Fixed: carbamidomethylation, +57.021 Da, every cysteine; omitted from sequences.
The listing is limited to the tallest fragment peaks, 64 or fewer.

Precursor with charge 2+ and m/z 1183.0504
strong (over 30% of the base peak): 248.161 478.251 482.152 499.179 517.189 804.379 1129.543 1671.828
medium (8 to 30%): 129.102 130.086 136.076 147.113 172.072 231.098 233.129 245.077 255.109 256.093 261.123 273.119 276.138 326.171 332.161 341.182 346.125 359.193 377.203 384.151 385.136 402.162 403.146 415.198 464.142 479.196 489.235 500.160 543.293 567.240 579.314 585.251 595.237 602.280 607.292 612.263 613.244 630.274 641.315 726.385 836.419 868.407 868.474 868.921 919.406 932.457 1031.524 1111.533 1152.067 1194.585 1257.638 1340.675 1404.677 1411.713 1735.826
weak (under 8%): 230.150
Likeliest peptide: NGTEDLPYAM[Oxidation]KPIDYYTETK
Est. probability: 99%
Lower-ranked matches: none close
PTMs: oxidation on M10; Molecular formula: C105H157N23O37S; Theoretical neutral mass: 2364.0831 Da; Source protein: Sterol-4-alpha-carboxylate 3-dehydrogenase, decarboxylating (NSDHL, Q15738); Species: Homo sapiens; Stretches of unproven order: N1-G2, P7-A9, P12-I13
Explained peaks:
129.102: y1-H2O+
130.086: y1-NH3+
136.076: Imm-Y
147.113: y1+
172.072: b2+
230.150: y2-H2O+
231.098: internal TE
233.129: internal PY-CO
245.077: internal ED
248.161: y2+
255.109: b3-H2O+
256.093: b3-NH3+
261.123: internal PY
273.119: b3+
276.138: internal M[Oxidation]K
326.171: internal DLP
332.161: internal PYA
346.125: internal TED
359.193: y3-H2O+
377.203: y3+
384.151: b4-H2O+
385.136: b4-NH3+
402.162: b4+
403.146: internal GTED
478.251: y4+
479.196: internal PYAM[Oxidation]
489.235: internal DLPY
499.179: b5-H2O+
500.160: b5-NH3+
517.189: b5+
602.280: a6+
607.292: internal PYAM[Oxidation]K
612.263: b6-H2O+
613.244: b6-NH3+
630.274: b6+
641.315: y5+
804.379: y6+
919.406: y7+
1111.533: y9-H2O+
1129.543: y9+
1257.638: y10+
1340.675: y11-CH4SO+
1404.677: y11+
1411.713: y12-CH4SO+
1671.828: y14-CH4SO+
1735.826: y14+

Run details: Sample source (organism): Homo sapiens. Digestion enzyme: trypsin. Note that fragmentation was by HCD.